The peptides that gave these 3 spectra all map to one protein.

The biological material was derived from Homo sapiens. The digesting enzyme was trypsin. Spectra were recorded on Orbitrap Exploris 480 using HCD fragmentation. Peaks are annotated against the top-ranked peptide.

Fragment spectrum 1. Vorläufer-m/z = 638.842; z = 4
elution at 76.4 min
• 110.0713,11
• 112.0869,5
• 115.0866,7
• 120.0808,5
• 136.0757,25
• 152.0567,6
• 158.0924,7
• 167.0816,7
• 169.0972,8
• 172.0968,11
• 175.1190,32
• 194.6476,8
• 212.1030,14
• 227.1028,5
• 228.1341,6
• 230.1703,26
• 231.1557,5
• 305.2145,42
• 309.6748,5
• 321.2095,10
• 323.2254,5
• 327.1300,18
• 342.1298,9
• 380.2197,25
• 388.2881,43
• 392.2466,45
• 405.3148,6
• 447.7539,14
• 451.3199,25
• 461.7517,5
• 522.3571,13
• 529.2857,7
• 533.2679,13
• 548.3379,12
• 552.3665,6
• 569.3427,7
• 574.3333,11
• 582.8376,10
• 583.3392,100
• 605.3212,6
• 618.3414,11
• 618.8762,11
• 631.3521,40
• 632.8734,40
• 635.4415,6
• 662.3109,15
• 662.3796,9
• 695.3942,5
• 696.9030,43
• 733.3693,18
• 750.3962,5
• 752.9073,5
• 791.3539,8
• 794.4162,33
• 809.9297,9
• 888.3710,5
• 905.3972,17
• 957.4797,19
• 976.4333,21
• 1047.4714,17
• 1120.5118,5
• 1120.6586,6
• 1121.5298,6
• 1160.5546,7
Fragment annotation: 175.1190 -> y1, 533.2679 -> y4, 662.3109 -> y5, 791.3539 -> y6, 905.3972 -> y7, 976.4333 -> y8, 1047.4714 -> y9, 1160.5546 -> y10, 392.2466 -> b1, 618.3414 -> b3, 733.3693 -> b4, 583.3392 -> b5++, 632.8734 -> b6++, 696.9030 -> b7++, 158.0924 -> y1-NH3, 888.3710 -> y7-NH3, 574.3333 -> b5-H2O++, 227.1028 -> PE internal, 228.1341 -> VQ internal, 342.1298 -> PED internal, 548.3379 -> DK(tmtpro) internal, 112.0869 -> immonium R-NH3, 305.2145 -> whole tag
Proposed sequence: (tmtpro)-SPEDK(tmtpro)VQIAANEETQER, probability 99%

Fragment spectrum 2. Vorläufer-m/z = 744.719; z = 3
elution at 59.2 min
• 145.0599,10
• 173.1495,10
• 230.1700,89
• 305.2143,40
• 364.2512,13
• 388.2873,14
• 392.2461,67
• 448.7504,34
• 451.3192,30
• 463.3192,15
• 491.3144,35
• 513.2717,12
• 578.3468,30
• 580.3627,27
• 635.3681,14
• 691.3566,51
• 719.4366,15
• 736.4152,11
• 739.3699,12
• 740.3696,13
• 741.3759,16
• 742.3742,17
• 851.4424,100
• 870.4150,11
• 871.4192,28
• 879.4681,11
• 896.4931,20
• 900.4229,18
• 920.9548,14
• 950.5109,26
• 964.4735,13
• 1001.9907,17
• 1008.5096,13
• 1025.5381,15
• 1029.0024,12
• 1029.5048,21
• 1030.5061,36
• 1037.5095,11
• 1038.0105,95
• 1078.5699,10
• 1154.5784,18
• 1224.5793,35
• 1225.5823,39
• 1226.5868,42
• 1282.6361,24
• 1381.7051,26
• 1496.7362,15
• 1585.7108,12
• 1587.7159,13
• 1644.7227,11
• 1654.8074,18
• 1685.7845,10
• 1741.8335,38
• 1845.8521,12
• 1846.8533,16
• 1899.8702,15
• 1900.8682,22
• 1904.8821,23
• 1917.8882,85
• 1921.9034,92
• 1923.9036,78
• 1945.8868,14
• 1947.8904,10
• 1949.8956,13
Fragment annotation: 451.3192 -> y1, 580.3627 -> y2, 896.4931 -> y4, 448.7504 -> y4++, 1025.5381 -> y5, 513.2717 -> y5++, 1154.5784 -> y6, 1282.6361 -> y7, 1381.7051 -> y8, 691.3566 -> y8++, 1496.7362 -> y9, 1654.8074 -> y11, 1741.8335 -> y12, 871.4192 -> y12++, 920.9548 -> y13++, 392.2461 -> b1, 491.3144 -> b2, 578.3468 -> b3, 635.3681 -> b4, 736.4152 -> b5, 851.4424 -> b6, 950.5109 -> b7, 1078.5699 -> b8, 719.4366 -> y3-NH3, 879.4681 -> y4-NH3, 1008.5096 -> y5-NH3, 364.2512 -> a1, 463.3192 -> a2, 145.0599 -> SG internal, 305.2143 -> whole tag
Proposed sequence: (tmtpro)-SVSGTDVQEEC(cam)REK(tmtpro), probability 99%

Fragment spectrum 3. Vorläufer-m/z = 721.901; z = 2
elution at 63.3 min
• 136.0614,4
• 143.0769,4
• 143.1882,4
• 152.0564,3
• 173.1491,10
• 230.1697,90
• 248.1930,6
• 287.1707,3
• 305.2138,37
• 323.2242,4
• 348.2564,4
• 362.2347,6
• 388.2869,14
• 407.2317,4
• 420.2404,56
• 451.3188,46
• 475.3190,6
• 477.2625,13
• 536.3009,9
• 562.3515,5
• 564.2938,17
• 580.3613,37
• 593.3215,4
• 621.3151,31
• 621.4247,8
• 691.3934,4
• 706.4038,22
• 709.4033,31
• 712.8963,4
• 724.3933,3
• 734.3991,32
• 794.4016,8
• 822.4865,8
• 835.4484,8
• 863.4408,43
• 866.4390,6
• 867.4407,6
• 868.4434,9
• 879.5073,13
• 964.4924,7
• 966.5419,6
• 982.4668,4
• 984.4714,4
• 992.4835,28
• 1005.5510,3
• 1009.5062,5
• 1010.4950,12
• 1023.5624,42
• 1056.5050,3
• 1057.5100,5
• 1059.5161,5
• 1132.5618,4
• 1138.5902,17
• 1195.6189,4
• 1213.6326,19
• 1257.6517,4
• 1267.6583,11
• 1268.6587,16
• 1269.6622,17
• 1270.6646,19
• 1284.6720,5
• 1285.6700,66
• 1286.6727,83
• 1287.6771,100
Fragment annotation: 451.3188 -> y1, 580.3613 -> y2, 709.4033 -> y3, 822.4865 -> y4, 879.5073 -> y5, 966.5419 -> y6, 1023.5624 -> y7, 420.2404 -> b1, 477.2625 -> b2, 564.2938 -> b3, 621.3151 -> b4, 734.3991 -> b5, 863.4408 -> b6, 992.4835 -> b7, 562.3515 -> y2-H2O, 691.3934 -> y3-H2O, 1005.5510 -> y7-H2O, 536.3009 -> a3, 593.3215 -> a4, 706.4038 -> a5, 835.4484 -> a6, 964.4924 -> a7, 712.8963 -> parent-H2O++, 305.2138 -> whole tag
Proposed sequence: (tmtpro)-DGSGLEEK(tmtpro), probability 99%

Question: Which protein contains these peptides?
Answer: Nuclear autoantigenic sperm protein (NASP, P49321).

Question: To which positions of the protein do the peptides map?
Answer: SVSGTDVQEECREK (244-257), DGSGLEEK (406-413), SPEDKVQIAANEETQER (451-467).

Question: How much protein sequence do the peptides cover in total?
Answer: That is 39 of 788 residues, so 5%.